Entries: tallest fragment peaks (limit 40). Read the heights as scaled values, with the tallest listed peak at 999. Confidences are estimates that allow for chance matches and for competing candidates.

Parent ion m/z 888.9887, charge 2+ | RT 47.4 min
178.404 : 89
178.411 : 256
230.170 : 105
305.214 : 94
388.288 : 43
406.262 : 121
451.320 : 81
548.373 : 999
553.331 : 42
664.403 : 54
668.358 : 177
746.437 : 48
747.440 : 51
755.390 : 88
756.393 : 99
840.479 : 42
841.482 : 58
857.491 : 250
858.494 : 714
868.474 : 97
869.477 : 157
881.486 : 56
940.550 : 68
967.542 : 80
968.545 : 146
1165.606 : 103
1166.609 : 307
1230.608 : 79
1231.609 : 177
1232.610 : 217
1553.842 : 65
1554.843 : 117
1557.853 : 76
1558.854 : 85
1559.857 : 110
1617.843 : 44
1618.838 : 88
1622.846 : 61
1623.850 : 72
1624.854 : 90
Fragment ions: 548.373 = y2; 668.358 = b3; 406.262 = b1; 1165.606 = b8-CH4SO; 868.474 = b5; 305.214 = tag ion; 755.390 = b4; 451.320 = y1; 967.542 = b6; 746.437 = y4-CH4SO; 840.479 = a5; 553.331 = b2
Matches: {"(tmtpro)-TFDSIVM(ox)DPK(tmtpro)": "almost certain"}
PTMs: a TMTpro tag on the N-terminus, oxidation on M7 and a TMTpro tag on K10
Elemental formula: C67[13C]14H131N13[15N]4O24S
Mass error: +0.2 ppm
Share of listed intensity explained: 35%
Bond coverage: 8 of 9
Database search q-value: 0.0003
Protein match: Protein disulfide-isomerase A4 (PDIA4, P13667)
Protein's organism: Homo sapiens

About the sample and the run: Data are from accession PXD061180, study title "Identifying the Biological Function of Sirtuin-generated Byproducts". Species sampled: Homo sapiens. Experimental condition: strain: HCT116; material: cell lysate; extract: soluble fraction after 48-58 °C heat gradient; multiplexed treatments: water control, O-acetyl-ADP-ribose, ADP-ribose, nicotinamide, NAD, AMP (1 mM each). The protease here was trypsin. Spectra were acquired by HCD fragmentation; the instrument was Orbitrap Fusion Lumos.